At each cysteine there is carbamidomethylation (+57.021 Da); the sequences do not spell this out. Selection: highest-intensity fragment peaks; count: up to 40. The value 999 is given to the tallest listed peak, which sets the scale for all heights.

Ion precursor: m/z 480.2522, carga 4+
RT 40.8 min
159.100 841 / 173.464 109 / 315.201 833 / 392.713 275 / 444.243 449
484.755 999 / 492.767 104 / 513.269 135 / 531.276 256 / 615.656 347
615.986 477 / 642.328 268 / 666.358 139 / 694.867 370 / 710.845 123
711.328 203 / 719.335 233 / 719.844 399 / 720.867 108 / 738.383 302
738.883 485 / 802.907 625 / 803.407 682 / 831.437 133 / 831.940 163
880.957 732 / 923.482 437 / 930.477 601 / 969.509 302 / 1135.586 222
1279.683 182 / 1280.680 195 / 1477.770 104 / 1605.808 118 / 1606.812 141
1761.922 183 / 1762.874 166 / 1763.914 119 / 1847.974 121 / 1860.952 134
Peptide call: GSPTPSPRPGSPVPGSERR (99%)
Molecular formula: C80H132N28O27 | Calculated mass: 1916.9817 Da | Precursor mass error: -1.0 ppm | Backbone bonds with an ion: 9 of 18 | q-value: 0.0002 | Source protein: GAS2-like protein 1 (Gas2l1, Q8JZP9) | Location: 296-314 | Protein's organism: Mus musculus | Observed mass: 1916.980 Da | Order taken from the database: S2-P9, S11-P12, V13-P14
Labelled peaks:
159.100 841 [z1] / 173.464 109 [?] / 315.201 833 [z2] / 392.713 275 [z7^2] / 444.243 449 [z3]
484.755 999 [z9^2] / 492.767 104 [?] / 513.269 135 [z10^2] / 531.276 256 [z4] / 615.656 347 [z18^3]
615.986 477 [z18^3 13C] / 642.328 268 [?] / 666.358 139 [c14^2] / 694.867 370 [c15^2] / 710.845 123 [?]
711.328 203 [?] / 719.335 233 [?] / 719.844 399 [?] / 720.867 108 [?] / 738.383 302 [c16^2]
738.883 485 [c16^2 13C] / 802.907 625 [c17^2] / 803.407 682 [c17^2 13C] / 831.437 133 [?] / 831.940 163 [?]
880.957 732 [c18^2] / 923.482 437 [?] / 930.477 601 [?] / 969.509 302 [z9+H] / 1135.586 222 [c12]
1279.683 182 [z12+H] / 1280.680 195 [z12+H 13C] / 1477.770 104 [?] / 1605.808 118 [?] / 1606.812 141 [?]
1761.922 183 [?] / 1762.874 166 [?] / 1763.914 119 [?] / 1847.974 121 [?] / 1860.952 134 [?]

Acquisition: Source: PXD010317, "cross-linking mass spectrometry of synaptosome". Sample organism: Mus musculus. Conditions of this sample: run type: fraction series; strain: C57BL/6; material: hippocampus; extract: synaptosome fraction; treatment: DSSO cross-linking; fraction: SCX fraction 18. The peptides come from proteins digested with trypsin. Spectra were recorded on LTQ Orbitrap Elite using ETD fragmentation.